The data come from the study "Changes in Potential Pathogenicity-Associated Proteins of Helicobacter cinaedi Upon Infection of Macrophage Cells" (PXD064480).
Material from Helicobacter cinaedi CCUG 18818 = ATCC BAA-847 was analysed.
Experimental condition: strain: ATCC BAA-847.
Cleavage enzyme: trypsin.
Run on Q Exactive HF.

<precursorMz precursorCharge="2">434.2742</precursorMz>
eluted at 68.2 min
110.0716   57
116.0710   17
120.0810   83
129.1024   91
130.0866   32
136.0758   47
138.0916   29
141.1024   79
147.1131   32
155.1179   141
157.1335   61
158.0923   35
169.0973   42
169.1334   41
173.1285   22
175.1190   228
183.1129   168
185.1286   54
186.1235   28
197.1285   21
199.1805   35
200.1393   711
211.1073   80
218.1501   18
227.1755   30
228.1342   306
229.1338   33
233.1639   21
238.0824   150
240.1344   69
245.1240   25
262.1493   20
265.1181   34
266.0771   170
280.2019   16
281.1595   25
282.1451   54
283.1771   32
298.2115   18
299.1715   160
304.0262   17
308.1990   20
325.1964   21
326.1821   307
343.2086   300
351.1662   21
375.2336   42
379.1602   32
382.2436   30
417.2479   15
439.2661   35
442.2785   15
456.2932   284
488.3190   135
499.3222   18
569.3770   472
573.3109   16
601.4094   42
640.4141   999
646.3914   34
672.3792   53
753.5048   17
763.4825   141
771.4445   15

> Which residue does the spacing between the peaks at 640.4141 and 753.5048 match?
Delta = 113.0907; match: leucine or isoleucine (L/I) (residue mass 113.0841).

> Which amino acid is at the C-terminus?
Arginine (R)

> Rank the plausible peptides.
NLAIIPAR
Match probability: 99%

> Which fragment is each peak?
141.10 internal-PA-CO
157.13 internal-LA-CO
158.09 y1-NH3
169.10 internal-PA
175.12 y1
185.13 internal-LA
199.18 internal-II-CO
200.14 a2
211.11 b2-NH3
227.18 internal-II
228.13 b2
281.16 b3-H2O
282.15 b3-NH3
298.21 internal-LAI
299.17 b3
325.20 y3-H2O
326.18 y3-NH3
343.21 y3
439.27 y4-NH3
456.29 y4
569.38 y5
640.41 y6
753.50 y7

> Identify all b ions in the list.
b2 and b3.

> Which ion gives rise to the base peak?
The peak at m/z 640.4141 comes from y6, that is, the last 6 residues (AIIPAR), charge 1+.

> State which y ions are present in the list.
y1, y3, y4, y5, y6 and y7.

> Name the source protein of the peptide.
Cytidylyltransferase (HCBAA847_0757, A0AAI8QGQ2), residues 4 to 11.